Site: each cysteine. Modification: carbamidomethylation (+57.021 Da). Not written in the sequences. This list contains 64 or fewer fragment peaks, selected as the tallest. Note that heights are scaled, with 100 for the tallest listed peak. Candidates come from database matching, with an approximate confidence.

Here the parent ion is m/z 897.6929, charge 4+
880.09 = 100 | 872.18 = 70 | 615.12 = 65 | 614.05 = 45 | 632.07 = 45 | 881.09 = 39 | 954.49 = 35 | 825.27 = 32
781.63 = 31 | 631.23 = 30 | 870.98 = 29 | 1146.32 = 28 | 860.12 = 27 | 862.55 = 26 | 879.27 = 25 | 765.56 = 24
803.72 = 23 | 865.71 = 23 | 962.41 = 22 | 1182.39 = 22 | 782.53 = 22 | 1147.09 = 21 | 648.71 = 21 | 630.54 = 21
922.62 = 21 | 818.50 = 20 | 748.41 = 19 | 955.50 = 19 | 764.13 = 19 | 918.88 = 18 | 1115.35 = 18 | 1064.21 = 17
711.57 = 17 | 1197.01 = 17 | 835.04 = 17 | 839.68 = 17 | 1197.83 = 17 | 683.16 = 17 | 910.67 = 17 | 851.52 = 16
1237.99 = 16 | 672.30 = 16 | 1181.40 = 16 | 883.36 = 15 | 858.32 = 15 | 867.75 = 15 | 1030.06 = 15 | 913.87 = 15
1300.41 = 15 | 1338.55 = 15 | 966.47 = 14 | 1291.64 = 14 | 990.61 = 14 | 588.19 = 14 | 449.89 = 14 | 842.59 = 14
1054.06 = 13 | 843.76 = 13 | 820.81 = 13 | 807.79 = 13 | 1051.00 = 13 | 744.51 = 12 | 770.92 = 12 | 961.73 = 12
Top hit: YLCDMPANVMTPAGLAQEALDVLCPLGVQVSVR
ID confidence: very weak, 35%
Lower-ranked matches: something unlisted (moderate, 65%)
Peaks accounted for: y5 588.19, b5 683.16, y7 744.51, b7 851.52, y9 954.49, y9+i 955.50, y23(2+) 1197.01

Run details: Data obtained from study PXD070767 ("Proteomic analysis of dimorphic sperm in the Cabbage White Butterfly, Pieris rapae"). Derived from Pieris rapae rapae. The sample: health: wild-caught adult male. Cleaved with trypsin. Tandem mass spectra were obtained on Orbitrap Fusion Lumos by means of CID fragmentation. MS2 resolution: low (0.5 m/z tolerance).